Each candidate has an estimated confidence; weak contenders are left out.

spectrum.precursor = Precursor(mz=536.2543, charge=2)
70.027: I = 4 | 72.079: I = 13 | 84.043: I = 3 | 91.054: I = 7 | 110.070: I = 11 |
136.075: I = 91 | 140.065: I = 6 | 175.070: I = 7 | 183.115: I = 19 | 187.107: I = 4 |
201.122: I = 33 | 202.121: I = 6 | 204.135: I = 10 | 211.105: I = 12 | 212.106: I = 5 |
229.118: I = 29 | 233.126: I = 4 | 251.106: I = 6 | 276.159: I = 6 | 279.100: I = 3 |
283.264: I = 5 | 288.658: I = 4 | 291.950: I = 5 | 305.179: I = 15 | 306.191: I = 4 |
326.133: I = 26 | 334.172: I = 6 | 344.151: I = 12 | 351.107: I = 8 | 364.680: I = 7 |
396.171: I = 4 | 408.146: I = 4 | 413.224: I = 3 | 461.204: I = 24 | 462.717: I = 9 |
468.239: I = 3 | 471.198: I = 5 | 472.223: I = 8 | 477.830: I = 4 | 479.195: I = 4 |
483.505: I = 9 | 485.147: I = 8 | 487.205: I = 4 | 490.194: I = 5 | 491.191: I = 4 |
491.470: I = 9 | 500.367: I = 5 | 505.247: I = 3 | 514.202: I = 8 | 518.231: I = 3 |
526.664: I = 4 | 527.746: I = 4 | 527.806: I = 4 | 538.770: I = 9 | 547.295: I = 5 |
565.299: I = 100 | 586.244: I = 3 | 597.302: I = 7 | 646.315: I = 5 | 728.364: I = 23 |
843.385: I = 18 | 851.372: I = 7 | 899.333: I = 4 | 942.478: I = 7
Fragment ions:
ion	m/z
y2 +GK	204.135
y3 +T	305.179
y4 +Y	468.239
y5 +P	565.299
y6 +Y	728.364
y6^2	364.680
y7 +D	843.385
b2 +EV	229.118
b3 +D	344.151
y2-17	187.107
y5-18	547.295
b2-18	211.105
b3-18	326.133
b5-18	586.244
a2	201.122
prec-17^2	527.746
internal-DY	279.100
V immonium	72.079
Y immonium	136.075
Proposed sequence: EVDYPYTGK (confidence 0.99)
Mods: none | Chemical formula: C49H70N10O17 | Theoretical neutral mass: 1070.4920 Da | Mass error: +1.9 ppm | Explained intensity: 59% | Backbone bonds with an ion: 6 of 8 | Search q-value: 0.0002 | Protein match: Cysteine proteinase 15A (L484_019413, W9S1N3) | Location: 227-235 | Precursor neutral mass: 1070.494 Da | Residues the ladder does not order: E1-V2, G8-K9

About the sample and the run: The sample was taken from Morus alba. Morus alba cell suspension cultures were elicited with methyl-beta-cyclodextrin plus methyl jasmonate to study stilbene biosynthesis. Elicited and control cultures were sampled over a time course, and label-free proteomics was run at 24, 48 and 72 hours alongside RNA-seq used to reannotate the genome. Conditions of this sample: material: suspension culture cells; extract: total protein, phenol extraction, tryptic digest; treatment: control (unelicited); time: 24 h. Digestion was done with trypsin. Mass spectrometer 6550 iFunnel Q-TOF LC/MS, fragmentation CID.